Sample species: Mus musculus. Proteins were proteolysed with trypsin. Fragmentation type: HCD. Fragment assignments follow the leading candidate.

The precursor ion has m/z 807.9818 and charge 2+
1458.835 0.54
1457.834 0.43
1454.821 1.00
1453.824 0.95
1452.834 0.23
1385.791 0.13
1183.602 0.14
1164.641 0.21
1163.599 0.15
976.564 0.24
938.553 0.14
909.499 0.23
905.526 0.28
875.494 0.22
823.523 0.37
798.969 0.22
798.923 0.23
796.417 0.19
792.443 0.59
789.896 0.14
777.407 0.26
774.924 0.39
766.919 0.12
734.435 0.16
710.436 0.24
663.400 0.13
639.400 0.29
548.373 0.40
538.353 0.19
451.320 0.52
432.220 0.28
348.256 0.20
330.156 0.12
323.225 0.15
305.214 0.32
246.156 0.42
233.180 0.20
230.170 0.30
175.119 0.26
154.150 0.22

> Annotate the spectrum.
y1 +K(tmtpro) at 451.32, y2 +S at 538.35, y3 +T at 639.40, y4 +A at 710.44, y5 +L at 823.52, y6 +D at 938.55, b5 at 792.44, b6 +L at 905.53, b7 +A at 976.56, b9 +TS at 1164.64, prec-H2O(2+) at 798.97, cleaved tag at 305.21

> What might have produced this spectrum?
(tmtpro)-GTTLDLATSK(tmtpro) (prob. 99%)

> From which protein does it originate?
Protein deacetylase HDAC6 (Hdac6, Q9Z2V5), residues 916 to 925.

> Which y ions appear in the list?
y1, y2, y3, y4, y5 and y6.

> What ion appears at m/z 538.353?
The identity of the m/z 538.353 peak is y2: the last 2 residues (SK), charge 1+.

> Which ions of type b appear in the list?
b5, b6, b7 and b9.